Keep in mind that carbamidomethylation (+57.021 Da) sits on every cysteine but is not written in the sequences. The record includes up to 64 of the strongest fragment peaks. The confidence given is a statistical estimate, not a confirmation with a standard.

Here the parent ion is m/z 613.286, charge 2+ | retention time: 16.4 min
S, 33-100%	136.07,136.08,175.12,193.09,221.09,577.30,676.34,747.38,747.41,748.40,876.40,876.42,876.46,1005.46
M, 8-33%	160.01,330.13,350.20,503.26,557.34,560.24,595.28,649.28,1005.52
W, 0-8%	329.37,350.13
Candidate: GYEEAVNCKR [99%]
Modified residues: only the fixed ones; Chemical formula: C50H80N16O18S; Backbone bonds with an ion: 6 of 9; Observed mass: 1224.557 Da
Matched peaks:
193.09 → a2
221.09 → b2
676.34 → y5
577.30 → y4
876.42 → y7
175.12 → y1
747.41 → y6
1005.46 → y8
330.13 → internal EEA
503.26 → y8++
560.24 → y4-NH3
649.28 → b6
350.13 → b3

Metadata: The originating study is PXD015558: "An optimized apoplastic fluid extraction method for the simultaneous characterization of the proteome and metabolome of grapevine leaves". Sample species: Vitis vinifera. Recorded for this sample: material: leaf apoplastic fluid; extract: apoplastic proteins, methanol/ammonium acetate precipitated, in-gel trypsin digest. Proteins were cut into peptides with trypsin. Measurements were performed with TripleTOF 6600 as the instrument.